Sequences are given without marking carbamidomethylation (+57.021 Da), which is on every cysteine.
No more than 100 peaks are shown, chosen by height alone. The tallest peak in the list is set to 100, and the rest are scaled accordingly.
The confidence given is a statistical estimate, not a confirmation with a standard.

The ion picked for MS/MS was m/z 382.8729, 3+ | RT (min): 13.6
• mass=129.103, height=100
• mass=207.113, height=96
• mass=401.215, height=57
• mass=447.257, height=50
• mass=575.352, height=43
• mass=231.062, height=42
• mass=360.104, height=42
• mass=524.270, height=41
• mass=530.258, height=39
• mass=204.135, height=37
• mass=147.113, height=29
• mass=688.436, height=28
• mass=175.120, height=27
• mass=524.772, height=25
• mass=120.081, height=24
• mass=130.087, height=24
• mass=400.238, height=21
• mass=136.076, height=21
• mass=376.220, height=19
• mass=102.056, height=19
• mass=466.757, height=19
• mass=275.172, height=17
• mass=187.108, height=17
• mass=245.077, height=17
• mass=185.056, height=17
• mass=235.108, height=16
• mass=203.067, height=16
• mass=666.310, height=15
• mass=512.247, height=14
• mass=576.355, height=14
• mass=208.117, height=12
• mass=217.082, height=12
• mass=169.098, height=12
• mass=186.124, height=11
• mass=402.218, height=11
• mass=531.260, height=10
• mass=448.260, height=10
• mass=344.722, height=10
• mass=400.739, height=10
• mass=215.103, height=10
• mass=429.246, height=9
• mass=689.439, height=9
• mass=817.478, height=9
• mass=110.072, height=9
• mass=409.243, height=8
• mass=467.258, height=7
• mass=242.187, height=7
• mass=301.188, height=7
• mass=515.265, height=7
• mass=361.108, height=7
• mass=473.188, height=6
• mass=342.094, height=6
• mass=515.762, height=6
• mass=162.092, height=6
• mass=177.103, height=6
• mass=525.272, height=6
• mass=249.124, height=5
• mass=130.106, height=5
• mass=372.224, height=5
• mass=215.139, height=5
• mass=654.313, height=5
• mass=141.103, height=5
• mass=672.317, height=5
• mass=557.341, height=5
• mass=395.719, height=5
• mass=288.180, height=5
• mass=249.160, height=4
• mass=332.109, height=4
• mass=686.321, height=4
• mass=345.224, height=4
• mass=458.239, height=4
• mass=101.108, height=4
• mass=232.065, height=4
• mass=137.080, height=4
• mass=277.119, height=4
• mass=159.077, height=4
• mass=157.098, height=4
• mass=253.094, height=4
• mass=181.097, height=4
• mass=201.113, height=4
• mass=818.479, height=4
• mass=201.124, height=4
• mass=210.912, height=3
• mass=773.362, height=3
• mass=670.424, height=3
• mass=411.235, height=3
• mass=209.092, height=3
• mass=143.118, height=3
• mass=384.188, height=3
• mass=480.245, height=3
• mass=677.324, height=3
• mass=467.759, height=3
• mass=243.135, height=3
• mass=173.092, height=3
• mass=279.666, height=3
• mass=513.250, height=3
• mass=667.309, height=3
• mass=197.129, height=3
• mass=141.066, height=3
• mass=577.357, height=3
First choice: VDDELKATAGK
Certainty: high
Theoretical neutral mass: 1145.5928 Da | Matched intensity: 55% | Bond coverage: 10 of 10 | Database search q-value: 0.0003 | Neutral mass: 1145.597 Da | Order taken from the database: none
Labelled peaks: 101.108 (imm. K) | 102.056 (imm. E) | 129.103 (y1-H2O+) | 130.087 (y1-NH3+) | 130.106 (y1-H2O+ M+1) | 147.113 (y1+) | 186.124 (y2-H2O+) | 187.108 (a2+) | 204.135 (y2+) | 215.103 (b2+) | 275.172 (y3+) | 279.666 (y6-NH3++) | 288.180 (y6++) | 301.188 (internal KAT) | 342.094 (internal DDE-H2O) | 344.722 (y7++) | 345.224 (y7++ M+1) | 360.104 (internal DDE) | 361.108 (internal DDE M+1) | 372.224 (internal KATA) | 376.220 (y4+) | 400.238 (y8-H2O++) | 400.739 (y8-H2O++ M+1) | 409.243 (y8++) | 429.246 (y5-H2O+) | 447.257 (y5+) | 448.260 (y5+ M+1) | 458.239 (y9-NH3++) | 466.757 (y9++) | 467.258 (y9++ M+1) | 467.759 (y9++ M+2) | 473.188 (internal DDEL) | 515.265 (y10-H2O++) | 515.762 (y10-H2O++ M+1) | 524.270 (y10++) | 524.772 (y10++ M+1) | 525.272 (y10++ M+2) | 557.341 (y6-H2O+) | 575.352 (y6+) | 576.355 (y6+ M+1) | 577.357 (y6+ M+2) | 670.424 (y7-H2O+) | 688.436 (y7+) | 689.439 (y7+ M+1) | 817.478 (y8+) | 818.479 (y8+ M+1)

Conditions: Sample origin: Actinia fragacea. Recorded for this sample: extract: SDT buffer protein extract, trypsin digest. The proteins had been digested by trypsin. Fragmentation: HCD; instrument: Q Exactive HF.